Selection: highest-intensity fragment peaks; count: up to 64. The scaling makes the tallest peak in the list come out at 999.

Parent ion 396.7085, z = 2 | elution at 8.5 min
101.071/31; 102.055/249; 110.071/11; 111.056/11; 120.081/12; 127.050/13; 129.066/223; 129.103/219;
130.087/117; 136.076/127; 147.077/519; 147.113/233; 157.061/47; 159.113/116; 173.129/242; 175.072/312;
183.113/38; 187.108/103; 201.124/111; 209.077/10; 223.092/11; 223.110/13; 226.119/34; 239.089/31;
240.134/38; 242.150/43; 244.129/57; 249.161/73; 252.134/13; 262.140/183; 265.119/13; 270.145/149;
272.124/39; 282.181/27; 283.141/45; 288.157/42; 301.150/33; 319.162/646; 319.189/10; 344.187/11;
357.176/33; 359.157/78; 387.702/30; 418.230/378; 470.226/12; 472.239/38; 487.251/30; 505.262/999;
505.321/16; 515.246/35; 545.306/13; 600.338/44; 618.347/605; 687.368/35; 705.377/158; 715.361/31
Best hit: SSLSVGDK (almost certain, 99%)
Precursor mass error: -0.1 ppm
Bond coverage: 7 of 7
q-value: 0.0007
Protein match: Preprotein translocase, yajc subunit (CD630_28010, Q183N6)
Residues: 40-47
What each peak is: y5+ at 505.262; y3+ at 319.162; y6+ at 618.347; a2+ at 147.077; y4+ at 418.230; b2+ at 175.072; internal SL-CO at 173.129; y1+ at 147.113; y1-H2O+ at 129.103; y2+ at 262.140; y7+ at 705.377; b3-H2O+ at 270.145; y1-NH3+ at 130.087; internal SV-CO at 159.113; internal SL at 201.124; internal SV at 187.108; internal SVGD at 359.157; y2-H2O+ at 244.129; b2-H2O+ at 157.061; y6-H2O+ at 600.338; b3+ at 288.157; internal VGD at 272.124; internal SL-H2O at 183.113; y7-H2O+ at 687.368; y3-H2O+ at 301.150; b4-H2O+ at 357.176; y5-H2O+ at 487.251; precursor-H2O++ at 387.702; y7-H2O++ at 344.187

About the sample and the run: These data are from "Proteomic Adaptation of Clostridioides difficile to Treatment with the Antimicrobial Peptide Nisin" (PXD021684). Derived from Clostridioides difficile 630. Sample conditions: strain: 630Δerm; genotype: wild type; material: cells; medium: brain heart infusion; treatment: none (control, before nisin); time: 0 min; extract: membrane fraction; method: Q Exactive, top10 DDA. The digestion used trypsin. Fragmentation was carried out by HCD.